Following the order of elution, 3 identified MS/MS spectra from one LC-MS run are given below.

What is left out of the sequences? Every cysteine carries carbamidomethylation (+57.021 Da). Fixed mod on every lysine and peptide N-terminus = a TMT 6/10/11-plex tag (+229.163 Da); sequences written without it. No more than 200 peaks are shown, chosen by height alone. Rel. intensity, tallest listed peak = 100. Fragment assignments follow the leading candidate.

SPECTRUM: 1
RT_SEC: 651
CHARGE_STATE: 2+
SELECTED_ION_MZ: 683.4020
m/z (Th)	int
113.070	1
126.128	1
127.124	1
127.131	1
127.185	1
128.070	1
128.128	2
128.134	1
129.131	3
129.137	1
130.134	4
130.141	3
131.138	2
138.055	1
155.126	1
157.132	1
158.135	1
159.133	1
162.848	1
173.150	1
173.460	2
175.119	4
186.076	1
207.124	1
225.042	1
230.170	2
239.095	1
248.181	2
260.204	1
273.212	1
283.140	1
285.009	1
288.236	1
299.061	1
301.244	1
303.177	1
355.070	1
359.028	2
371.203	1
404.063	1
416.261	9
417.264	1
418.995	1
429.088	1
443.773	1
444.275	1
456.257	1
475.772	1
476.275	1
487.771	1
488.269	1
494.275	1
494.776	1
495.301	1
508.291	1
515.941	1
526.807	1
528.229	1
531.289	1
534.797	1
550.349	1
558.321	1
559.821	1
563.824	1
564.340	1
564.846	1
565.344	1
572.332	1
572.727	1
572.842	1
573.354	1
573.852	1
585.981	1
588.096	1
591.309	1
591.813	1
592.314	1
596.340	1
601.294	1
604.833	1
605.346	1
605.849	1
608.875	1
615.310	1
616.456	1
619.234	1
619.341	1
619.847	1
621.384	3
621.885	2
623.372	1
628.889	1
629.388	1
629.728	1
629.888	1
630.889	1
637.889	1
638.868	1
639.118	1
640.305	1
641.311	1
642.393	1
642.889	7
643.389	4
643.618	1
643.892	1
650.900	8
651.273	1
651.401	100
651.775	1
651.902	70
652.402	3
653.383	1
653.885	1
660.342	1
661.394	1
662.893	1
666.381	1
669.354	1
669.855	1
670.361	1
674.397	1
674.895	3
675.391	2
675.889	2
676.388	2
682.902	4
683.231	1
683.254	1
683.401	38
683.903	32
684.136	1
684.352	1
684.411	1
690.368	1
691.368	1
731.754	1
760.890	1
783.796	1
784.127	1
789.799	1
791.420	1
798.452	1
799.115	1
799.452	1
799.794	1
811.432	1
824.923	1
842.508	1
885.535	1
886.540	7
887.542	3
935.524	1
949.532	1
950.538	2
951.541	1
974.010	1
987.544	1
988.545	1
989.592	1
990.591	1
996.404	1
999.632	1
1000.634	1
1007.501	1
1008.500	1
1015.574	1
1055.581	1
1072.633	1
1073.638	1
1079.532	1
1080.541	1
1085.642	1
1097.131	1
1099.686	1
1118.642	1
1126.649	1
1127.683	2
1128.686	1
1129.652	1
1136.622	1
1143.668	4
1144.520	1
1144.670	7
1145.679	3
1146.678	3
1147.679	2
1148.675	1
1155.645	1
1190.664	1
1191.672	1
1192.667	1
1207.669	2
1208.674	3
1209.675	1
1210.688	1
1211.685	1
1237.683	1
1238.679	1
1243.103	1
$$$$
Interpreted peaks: y1 +R 175.119, y2 +Q 303.177, y3 +I 416.261, y4 +D 531.289, y6 +KT 989.592, y6^2 495.301, b4 950.538, b4^2 475.772, b6 +IQ 1191.672, b6^2 596.340, y5-NH3 615.310, b4-CH4SO 886.540, b6-CH4SO 1127.683, parent-CH4SO^2 651.401, parent-H2O^2 674.397, parent-NH3^2 674.895, parent^2 683.401, intact tag 230.170, reporter 126.128, reporter 127.124, reporter 127.131, reporter 128.128, reporter 128.134, reporter 129.131, reporter 129.137, reporter 130.134, reporter 130.141, reporter 131.138, y3+i 417.264, b4^2+i 476.275, parent-CH4SO^2+i 651.902, parent-CH4SO^2+2i 652.402, parent-NH3^2+i 675.391, parent-NH3^2+2i 675.889, parent-NH3^2+3i 676.388, parent^2+i 683.903, b4-CH4SO+i 887.542, b4+i 951.541, y6+i 990.591, b6-CH4SO+i 1128.686, b6+i 1192.667
Interpretation: M[Oxidation]KTDIQR, probability 90%
Bond coverage: 5 of 6 | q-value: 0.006 | Observed mass: 1364.789 Da | Order taken from the database: K2-T3

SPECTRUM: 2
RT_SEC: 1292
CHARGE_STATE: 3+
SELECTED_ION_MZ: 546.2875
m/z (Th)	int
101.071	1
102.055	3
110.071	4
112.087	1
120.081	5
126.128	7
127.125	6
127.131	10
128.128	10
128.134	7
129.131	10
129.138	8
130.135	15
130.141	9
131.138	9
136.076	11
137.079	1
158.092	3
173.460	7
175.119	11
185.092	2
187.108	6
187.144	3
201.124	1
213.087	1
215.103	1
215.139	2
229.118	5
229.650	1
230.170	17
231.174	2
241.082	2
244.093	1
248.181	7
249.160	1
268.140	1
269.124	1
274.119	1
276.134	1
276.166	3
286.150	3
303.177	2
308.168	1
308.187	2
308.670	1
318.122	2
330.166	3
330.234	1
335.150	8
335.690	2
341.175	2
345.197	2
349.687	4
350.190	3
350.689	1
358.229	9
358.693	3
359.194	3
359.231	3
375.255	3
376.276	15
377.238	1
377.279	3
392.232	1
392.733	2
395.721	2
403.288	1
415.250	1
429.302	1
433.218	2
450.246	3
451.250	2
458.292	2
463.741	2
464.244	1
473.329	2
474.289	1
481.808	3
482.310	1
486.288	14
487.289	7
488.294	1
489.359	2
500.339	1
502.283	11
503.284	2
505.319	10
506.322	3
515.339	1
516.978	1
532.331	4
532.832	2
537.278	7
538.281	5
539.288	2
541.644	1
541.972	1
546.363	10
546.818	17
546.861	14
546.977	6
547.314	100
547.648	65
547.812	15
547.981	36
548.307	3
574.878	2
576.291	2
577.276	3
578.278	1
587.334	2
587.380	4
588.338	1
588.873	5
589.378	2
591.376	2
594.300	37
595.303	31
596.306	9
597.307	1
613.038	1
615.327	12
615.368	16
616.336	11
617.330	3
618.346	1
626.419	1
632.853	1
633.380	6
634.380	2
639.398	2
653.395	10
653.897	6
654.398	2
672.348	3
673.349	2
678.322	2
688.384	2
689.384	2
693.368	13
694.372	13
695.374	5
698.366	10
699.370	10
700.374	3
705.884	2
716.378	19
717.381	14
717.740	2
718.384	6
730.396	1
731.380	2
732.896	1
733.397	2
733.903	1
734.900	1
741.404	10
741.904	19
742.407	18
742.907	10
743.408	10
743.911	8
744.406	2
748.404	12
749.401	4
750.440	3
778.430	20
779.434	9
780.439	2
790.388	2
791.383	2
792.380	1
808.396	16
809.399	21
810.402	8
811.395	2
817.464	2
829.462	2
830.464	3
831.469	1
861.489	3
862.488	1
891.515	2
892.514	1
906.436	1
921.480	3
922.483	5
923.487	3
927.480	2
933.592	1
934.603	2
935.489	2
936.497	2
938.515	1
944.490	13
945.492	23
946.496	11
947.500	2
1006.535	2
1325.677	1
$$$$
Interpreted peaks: y1 +R 175.119, y2 +Q 303.177, y3 +F 450.246, y4 +S 537.278, y5 +G 594.300, y6 +V 693.368, y7 +D 808.396, y8 +L 921.480, y10^2 +ET 576.291, b1 +Q 358.229, b2 +Q 486.288, b3 +E 615.327, b4 +T 716.378, b5 +L 829.462, b6 +D 944.490, y1-NH3 158.092, y2-NH3 286.150, y3-NH3 433.218, y5-NH3 577.276, y7-H2O 790.388, b4-H2O 698.366, a1 330.234, a2 458.292, a3 587.334, a4 688.384, internal TLD 330.166, immonium Q 101.071, immonium E 102.055, immonium R-NH3 112.087, immonium F 120.081, intact tag 230.170, reporter 126.128, reporter 127.125, reporter 127.131, reporter 128.128, reporter 128.134, reporter 129.131, reporter 129.138, reporter 130.135, reporter 130.141, reporter 131.138, intact tag+i 231.174, b1+i 359.231, y3+i 451.250, b2+i 487.289, b2+2i 488.294, y5-NH3+i 578.278, a3+i 588.338, a4+i 689.384, b4+i 717.381, b4+2i 718.384
Interpretation: QQETLDVGSFQR, probability 99%
Bond coverage: 11 of 11 | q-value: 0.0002 | Observed mass: 1635.841 Da | Order taken from the database: none

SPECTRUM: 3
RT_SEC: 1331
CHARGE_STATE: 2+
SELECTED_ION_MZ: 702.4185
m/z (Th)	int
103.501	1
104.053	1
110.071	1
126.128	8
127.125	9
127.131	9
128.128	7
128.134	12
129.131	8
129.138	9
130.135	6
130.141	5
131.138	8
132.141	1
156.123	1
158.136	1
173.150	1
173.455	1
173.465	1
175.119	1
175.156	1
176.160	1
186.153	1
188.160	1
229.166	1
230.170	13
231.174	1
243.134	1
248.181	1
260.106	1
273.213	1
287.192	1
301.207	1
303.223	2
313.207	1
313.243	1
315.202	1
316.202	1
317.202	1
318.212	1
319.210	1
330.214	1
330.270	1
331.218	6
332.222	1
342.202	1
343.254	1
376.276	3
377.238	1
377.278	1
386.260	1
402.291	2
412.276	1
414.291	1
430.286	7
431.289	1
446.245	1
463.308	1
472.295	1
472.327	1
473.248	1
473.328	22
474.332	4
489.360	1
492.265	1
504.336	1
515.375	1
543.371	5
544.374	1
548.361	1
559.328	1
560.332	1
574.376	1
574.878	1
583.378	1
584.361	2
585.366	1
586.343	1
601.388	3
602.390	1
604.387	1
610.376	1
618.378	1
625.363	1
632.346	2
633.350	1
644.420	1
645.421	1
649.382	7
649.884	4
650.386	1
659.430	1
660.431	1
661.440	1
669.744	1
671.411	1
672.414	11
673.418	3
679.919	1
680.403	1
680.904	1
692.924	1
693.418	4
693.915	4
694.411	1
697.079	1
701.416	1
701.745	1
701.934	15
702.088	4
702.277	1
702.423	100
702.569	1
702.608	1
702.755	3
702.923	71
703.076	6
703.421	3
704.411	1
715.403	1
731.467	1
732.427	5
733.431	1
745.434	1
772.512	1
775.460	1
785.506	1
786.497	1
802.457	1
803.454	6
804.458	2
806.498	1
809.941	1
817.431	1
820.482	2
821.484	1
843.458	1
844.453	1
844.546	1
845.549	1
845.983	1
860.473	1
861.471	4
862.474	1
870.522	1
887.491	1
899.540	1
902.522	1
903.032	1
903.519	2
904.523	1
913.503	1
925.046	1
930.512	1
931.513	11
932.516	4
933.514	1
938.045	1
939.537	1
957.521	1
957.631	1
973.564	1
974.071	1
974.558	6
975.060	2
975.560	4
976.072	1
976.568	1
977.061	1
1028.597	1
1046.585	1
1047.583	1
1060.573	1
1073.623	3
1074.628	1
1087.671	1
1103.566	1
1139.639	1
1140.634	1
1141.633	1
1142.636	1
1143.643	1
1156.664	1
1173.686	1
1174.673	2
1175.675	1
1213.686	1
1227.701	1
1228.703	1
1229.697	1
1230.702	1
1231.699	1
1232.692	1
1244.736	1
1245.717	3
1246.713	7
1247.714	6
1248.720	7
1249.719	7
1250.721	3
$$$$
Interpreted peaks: y1 +K 376.276, y2 +P 473.328, y3 +Q 601.388, y4 +M 732.427, y5 +E 861.471, y6 +L 974.558, y7 +V 1073.623, b1 +T 331.218, b2 +V 430.286, b3 +L 543.371, b4 +E 672.414, b5 +M 803.454, b6 +Q 931.513, y3-H2O 583.378, y3-NH3 584.361, y4-NH3 715.403, y5-H2O 843.458, y6-NH3 957.521, b2-H2O 412.276, b6-H2O 913.503, a1 303.223, a2 402.291, a3 515.375, a4 644.420, a5 775.460, a6 903.519, parent-H2O^2 693.418, parent^2 702.423, internal LE 243.134, internal MQ 260.106, internal VLE 342.202, immonium M 104.053, intact tag 230.170, reporter 126.128, reporter 127.125, reporter 127.131, reporter 128.128, reporter 128.134, reporter 129.131, reporter 129.138, reporter 130.135, reporter 130.141, reporter 131.138, reporter+i 132.141, intact tag+i 231.174, b1+i 332.222, y1+i 377.278, b2+i 431.289, y2+i 474.332, b3+i 544.374, y3-NH3+i 585.366, y3+i 602.390, a4+i 645.421, b4+i 673.418, parent-H2O^2+i 693.915, parent-H2O^2+2i 694.411, y4+i 733.431, b5+i 804.458, y5+i 862.474, a6+i 904.523, b6+i 932.516, b6+2i 933.514, y6+i 975.560, y6+2i 976.568, y7+i 1074.628
Interpretation: TVLEMQPK, probability 99%
Bond coverage: 7 of 7 | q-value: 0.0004 | Observed mass: 1402.822 Da | Order taken from the database: none
Probable second peptide in the scan: SISDIPVSK, charge 2, m/z 702.43; its peaks: y2 463.308, b4 632.346, y4 659.430, b5 745.434, y5 772.512

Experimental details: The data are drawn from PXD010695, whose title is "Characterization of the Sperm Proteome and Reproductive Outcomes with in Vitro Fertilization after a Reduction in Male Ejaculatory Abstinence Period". The sample was taken from Homo sapiens. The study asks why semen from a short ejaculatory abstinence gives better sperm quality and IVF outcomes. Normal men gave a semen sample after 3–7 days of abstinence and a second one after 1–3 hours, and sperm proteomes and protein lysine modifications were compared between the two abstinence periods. Conditions of this sample: material: sperm from semen; clinical group: normal. The sample was digested using trypsin. Precursors were fragmented using HCD; instrument: Orbitrap Fusion.